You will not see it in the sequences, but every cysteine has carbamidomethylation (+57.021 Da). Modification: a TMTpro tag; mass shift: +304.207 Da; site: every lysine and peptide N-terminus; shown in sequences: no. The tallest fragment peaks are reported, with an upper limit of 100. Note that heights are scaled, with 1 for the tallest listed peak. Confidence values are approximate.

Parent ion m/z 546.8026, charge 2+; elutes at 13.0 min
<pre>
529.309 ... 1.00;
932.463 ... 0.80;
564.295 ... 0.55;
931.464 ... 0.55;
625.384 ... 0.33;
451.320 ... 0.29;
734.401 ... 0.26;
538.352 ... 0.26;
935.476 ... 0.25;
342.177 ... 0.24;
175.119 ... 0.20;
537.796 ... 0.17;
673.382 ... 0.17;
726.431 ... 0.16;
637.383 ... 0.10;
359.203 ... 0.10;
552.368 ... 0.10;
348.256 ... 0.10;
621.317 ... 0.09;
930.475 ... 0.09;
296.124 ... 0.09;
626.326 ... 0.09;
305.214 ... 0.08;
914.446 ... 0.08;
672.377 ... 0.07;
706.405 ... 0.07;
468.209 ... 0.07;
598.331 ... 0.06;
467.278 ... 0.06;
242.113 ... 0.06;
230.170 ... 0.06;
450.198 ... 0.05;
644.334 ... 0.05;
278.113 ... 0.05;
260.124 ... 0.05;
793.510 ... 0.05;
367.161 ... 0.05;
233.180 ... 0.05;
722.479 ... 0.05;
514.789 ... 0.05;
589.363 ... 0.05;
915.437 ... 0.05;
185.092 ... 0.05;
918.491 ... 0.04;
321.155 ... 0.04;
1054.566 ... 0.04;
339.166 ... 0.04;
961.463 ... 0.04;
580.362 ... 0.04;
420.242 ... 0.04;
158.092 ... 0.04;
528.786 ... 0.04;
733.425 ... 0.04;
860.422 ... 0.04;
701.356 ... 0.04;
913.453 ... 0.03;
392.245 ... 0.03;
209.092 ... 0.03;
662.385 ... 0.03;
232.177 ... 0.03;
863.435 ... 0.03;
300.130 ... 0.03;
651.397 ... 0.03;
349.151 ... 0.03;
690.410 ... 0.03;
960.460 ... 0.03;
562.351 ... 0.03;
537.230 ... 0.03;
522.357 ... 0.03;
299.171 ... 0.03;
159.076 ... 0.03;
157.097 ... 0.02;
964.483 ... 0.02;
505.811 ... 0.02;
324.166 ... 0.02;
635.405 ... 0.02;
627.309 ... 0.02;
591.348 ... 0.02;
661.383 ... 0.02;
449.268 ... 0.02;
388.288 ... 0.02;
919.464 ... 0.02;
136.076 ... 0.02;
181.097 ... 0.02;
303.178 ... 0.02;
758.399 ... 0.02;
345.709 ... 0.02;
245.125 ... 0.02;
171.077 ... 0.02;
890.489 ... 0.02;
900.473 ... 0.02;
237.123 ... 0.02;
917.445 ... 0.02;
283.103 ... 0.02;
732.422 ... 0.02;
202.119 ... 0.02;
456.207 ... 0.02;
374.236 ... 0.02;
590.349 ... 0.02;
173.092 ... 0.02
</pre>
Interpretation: SGN(deam)GIPSR [99%]
Modifications: deamidation on N3
Calculated mass: 1091.5896 Da
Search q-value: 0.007
Organism: Mus musculus
Residues the ladder does not order: P6-S7
Marked peaks: y1-NH3 at 158.092, y1 at 175.119, y2-NH3 at 245.125, whole tag at 305.214, y3-NH3 at 342.177, y3 at 359.203, b1 at 392.245, b2 at 449.268, y5 at 529.309, p-H2O²⁺ at 537.796, b3 at 564.295, b4 at 621.317, y6-H2O at 626.326, y6-NH3 at 627.309, y6 at 644.334, y7 at 701.356, a5 at 706.405, b5 at 734.401, a7 at 890.489, b7-H2O at 900.473, b7 at 918.491

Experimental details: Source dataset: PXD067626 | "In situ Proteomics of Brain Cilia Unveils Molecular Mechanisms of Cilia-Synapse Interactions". The specimen is from Mus musculus. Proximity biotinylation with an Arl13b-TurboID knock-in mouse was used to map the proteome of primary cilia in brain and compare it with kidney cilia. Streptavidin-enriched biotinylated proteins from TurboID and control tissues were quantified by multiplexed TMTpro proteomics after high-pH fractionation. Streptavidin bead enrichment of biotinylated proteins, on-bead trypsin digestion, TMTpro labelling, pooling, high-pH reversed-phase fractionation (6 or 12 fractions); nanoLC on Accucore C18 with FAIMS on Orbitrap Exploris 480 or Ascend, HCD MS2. The sample: extract: streptavidin-enriched biotinylated proteins; fraction: fraction 3. The protein sample was treated with trypsin for digestion. Note that fragmentation was by HCD.